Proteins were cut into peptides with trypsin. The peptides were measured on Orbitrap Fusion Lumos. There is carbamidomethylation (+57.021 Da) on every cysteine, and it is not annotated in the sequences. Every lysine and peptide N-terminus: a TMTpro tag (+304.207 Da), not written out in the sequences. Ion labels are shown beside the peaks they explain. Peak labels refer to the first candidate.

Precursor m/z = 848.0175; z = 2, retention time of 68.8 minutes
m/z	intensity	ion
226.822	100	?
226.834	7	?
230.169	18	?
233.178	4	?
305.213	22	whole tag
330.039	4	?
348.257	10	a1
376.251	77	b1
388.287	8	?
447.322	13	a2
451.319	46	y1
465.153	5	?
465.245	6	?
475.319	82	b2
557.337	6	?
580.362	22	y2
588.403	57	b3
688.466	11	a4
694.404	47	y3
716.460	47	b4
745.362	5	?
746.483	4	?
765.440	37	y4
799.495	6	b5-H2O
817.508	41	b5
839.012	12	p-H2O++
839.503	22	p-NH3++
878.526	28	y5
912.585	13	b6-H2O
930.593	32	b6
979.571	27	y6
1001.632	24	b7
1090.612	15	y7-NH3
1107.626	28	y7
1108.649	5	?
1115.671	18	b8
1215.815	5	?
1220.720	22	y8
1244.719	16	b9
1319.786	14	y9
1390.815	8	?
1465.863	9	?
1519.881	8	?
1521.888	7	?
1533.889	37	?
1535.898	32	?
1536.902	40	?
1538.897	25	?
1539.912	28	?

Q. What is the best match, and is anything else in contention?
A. AVIQTLANEK (secure)

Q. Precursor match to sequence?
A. The calculated value is m/z 848.0185, and the resulting error is -1.1 ppm.

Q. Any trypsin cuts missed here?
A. There are none.